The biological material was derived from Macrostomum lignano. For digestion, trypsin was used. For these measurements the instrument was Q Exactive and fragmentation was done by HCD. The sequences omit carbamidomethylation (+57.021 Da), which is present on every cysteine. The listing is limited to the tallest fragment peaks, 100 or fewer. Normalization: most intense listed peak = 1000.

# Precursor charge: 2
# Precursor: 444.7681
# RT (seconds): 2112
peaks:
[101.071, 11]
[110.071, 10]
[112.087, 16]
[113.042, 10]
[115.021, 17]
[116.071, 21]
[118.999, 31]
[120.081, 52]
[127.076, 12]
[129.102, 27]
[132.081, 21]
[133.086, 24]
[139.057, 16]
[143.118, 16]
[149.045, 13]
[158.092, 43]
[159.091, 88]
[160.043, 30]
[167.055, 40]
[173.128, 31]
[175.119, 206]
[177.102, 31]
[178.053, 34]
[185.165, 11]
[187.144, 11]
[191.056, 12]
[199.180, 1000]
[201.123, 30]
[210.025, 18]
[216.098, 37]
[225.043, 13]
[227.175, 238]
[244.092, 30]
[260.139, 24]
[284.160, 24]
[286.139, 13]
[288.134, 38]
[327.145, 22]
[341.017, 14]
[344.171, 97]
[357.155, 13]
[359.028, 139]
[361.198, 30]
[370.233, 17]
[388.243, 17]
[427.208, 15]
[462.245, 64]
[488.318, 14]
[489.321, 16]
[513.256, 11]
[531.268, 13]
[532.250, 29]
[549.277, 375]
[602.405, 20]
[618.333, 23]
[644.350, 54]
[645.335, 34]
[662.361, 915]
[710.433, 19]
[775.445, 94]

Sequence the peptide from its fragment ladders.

A precursor at m/z 444.7681 with charge 2+ means a neutral mass of 887.522 Da.

y series (read from the C-terminus; start 19.018, water plus a proton):
y1 175.119: +156.101 = R
y2 361.198: +186.079 = W
y3 462.245: +101.047 = T
y4 549.277: +87.032 = S
y5 662.361: +113.084 = L/I
y6 775.445: +113.084 = L/I
Remainder from the last y ion to MH+: 113.08 = L/I

Answer: the peptide is LIISTWR, with calculated mass 887.523 Da. Note that the steps do not separate L from I.

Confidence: 0.99
Fragment assignments: 112.087 -> imm R-NH3 | 158.092 -> y1-NH3 | 159.091 -> imm W | 173.128 -> internal IS-CO | 175.119 -> y1 | 199.180 -> a2 | 201.123 -> internal IS | 227.175 -> b2 | 260.139 -> internal TW-CO | 288.134 -> internal TW | 344.171 -> y2-NH3 | 361.198 -> y2 | 462.245 -> y3 | 531.268 -> y4-H2O | 532.250 -> y4-NH3 | 549.277 -> y4 | 644.350 -> y5-H2O | 645.335 -> y5-NH3 | 662.361 -> y5 | 775.445 -> y6